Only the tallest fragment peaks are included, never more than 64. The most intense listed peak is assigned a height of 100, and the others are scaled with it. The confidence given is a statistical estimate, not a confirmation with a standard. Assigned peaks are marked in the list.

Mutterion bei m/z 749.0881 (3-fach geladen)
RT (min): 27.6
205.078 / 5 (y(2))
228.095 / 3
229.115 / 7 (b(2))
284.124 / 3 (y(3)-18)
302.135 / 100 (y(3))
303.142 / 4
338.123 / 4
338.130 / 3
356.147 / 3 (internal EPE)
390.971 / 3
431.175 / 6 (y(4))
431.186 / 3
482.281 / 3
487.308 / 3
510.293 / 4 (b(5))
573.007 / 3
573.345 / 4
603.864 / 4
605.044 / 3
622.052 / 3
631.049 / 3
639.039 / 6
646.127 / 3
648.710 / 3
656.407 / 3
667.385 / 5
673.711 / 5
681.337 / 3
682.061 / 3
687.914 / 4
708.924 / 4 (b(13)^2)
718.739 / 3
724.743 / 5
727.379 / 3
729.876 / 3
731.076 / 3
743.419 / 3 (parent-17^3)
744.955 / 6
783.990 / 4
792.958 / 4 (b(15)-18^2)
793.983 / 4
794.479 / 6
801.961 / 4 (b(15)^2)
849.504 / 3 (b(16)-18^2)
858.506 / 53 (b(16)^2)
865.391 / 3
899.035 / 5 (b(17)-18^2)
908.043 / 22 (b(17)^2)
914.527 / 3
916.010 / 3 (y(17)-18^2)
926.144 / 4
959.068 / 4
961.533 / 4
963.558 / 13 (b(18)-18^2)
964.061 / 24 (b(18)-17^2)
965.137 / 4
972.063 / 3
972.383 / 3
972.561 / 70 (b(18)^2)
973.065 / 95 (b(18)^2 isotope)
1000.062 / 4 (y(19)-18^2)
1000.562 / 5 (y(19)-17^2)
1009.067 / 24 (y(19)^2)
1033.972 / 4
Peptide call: EVPALVHKDTVVKSVIVEPEG
Probability correct: 90%
Modified residues: none; Elemental formula: C101H169N25O32; Calculated monoisotopic mass: 2244.2365 Da; Precursor mass error: +2.6 ppm; Matched intensity: 76%; Cleavages seen: 8 of 20; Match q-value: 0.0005

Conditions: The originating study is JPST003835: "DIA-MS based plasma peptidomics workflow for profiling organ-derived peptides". Origin (species): Mus musculus. Recorded for this sample: material: plasma; extract: endogenous peptide extract. Was there a digestion step? No, the peptides were measured without protease treatment. The instrument in this experiment was timsTOF HT.